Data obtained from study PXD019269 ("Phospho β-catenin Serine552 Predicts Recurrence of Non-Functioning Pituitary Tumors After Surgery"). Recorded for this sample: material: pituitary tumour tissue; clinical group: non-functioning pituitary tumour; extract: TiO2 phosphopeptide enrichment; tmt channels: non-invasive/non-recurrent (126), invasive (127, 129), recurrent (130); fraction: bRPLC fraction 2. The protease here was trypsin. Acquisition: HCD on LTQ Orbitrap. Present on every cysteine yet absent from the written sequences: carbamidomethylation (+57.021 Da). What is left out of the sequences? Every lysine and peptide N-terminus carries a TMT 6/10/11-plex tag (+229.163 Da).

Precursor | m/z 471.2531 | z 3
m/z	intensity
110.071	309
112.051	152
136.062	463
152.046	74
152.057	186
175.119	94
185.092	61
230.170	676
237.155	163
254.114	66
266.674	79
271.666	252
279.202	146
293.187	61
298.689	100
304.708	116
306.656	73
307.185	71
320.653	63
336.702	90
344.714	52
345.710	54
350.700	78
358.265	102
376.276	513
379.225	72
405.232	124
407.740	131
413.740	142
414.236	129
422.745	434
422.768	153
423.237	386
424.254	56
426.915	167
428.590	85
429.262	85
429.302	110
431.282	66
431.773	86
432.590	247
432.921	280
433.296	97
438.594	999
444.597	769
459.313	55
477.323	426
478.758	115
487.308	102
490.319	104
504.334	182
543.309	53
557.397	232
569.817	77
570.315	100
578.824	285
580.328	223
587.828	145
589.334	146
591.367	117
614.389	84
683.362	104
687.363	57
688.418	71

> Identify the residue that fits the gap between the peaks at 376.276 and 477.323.
The separation is 101.047, consistent with threonine (T) at residue mass 101.048.

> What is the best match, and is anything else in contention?
SRS[+79.9663]ASHTK
Match probability: 85%
Other candidates: S[+79.9663]RSASHTK - 10%

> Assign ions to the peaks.
110.071,imm H
230.170,tag ion
237.155,b2^2
271.666,b3-H3PO4^2
298.689,y3-H2O^2
307.185,b4-H3PO4^2
320.653,b3^2
350.700,b5-H3PO4^2
358.265,y1-H2O
376.276,y1
438.594,parent-H3PO4^3
459.313,y2-H2O
477.323,y2